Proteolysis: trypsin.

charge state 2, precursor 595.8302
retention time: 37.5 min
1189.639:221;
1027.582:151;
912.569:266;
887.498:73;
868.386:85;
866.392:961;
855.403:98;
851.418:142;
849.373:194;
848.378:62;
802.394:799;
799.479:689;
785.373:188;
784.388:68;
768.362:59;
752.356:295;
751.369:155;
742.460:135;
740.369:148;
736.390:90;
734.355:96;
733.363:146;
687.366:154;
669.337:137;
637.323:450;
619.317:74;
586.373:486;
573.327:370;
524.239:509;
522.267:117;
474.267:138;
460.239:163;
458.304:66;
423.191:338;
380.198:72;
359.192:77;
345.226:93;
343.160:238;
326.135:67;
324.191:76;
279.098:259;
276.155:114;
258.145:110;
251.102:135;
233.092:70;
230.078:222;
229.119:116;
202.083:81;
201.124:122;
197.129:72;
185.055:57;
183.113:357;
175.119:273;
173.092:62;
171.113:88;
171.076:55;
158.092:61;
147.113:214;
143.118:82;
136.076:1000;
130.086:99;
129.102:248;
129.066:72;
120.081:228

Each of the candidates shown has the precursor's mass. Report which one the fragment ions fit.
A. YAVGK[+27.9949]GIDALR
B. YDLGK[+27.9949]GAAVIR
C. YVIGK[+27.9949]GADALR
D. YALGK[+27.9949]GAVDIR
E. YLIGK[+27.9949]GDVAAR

Option B: YDLGK[+27.9949]GAAVIR. Matching b and y ions: 3 for A, 9 for B, 3 for C, 3 for D and 2 for E.

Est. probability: 90%
Assigned peaks: {"136.076": "immonium Y", "158.092": "y1-17", "175.119": "y1", "251.102": "a2", "279.098": "b2", "458.304": "y4", "586.373": "y6", "733.363": "b7", "742.460": "y7", "799.479": "y8", "912.569": "y9", "1027.582": "y10"}